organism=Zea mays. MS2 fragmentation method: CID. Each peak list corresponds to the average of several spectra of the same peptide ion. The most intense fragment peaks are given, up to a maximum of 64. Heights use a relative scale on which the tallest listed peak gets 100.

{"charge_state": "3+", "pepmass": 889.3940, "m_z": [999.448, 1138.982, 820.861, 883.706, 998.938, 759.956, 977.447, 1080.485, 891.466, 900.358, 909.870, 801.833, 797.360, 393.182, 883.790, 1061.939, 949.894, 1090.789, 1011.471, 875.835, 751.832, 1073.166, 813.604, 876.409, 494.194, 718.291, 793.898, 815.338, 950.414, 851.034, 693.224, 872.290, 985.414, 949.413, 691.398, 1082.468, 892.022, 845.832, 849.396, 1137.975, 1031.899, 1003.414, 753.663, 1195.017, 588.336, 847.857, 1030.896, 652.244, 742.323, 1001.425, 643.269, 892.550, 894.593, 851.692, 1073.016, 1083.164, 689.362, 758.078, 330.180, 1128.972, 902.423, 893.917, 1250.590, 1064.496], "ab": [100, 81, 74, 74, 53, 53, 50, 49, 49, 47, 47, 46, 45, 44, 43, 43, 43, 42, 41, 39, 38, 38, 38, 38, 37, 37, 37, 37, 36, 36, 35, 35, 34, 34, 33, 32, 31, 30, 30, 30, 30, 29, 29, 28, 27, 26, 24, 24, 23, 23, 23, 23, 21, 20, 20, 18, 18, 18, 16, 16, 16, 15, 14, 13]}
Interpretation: DYLDYVEEHDHSVSQC(+57.02)TPSGLSK (confidence 0.99)
Elemental formula: C113H168N30O43S | Backbone bonds with an ion: 12 of 22 | Order taken from the database: Y2-L3, E7-H9, D10-H11, S12-V13, P18-K23
Annotated peaks: y6 588.336, b5-H2O 652.244, y7 689.362, y14++ 751.832, b13++ 801.833, y8 849.396, y22+++ 851.034, y16-NH3++ 876.409, precursor-NH3+++ 883.706, b15-H2O++ 900.358, y17++ 949.413, y9 977.447, y18++ 998.938, y18++ M+1 999.448, b17-H2O++ 1030.896, y10 1064.496, y19++ 1080.485, y20-H2O++ 1128.972, y20++ 1137.975, y12 1250.590